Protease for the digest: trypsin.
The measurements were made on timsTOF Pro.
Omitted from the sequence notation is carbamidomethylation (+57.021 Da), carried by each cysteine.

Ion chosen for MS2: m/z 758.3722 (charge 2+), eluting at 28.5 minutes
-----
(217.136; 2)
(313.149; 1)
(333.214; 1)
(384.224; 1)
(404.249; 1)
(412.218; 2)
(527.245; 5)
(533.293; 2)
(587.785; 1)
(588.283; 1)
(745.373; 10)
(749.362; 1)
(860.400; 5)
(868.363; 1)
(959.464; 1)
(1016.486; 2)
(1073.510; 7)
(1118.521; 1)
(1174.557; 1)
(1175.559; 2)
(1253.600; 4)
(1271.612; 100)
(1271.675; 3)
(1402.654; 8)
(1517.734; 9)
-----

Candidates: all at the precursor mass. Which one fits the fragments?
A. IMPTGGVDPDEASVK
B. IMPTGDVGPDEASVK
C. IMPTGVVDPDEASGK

The answer is A. Matched b and y ions by option: 12 for A, 10 for B and 6 for C.

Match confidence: secure
Peak annotations: 333.214 = y3+, 404.249 = y4+, 533.293 = y5+, 745.373 = y7+, 860.400 = y8+, 959.464 = y9+, 1016.486 = y10+, 1073.510 = y11+, 1174.557 = y12+, 587.785 = y12++, 1271.612 = y13+, 1402.654 = y14+, 1253.600 = y13-H2O+, 217.136 = a2+, 749.362 = p-H2O++, 313.149 = PTGG internal, 412.218 = PTGGV internal, 527.245 = PTGGVD internal, 588.283 = y12++ isotope, 1175.559 = y12+ isotope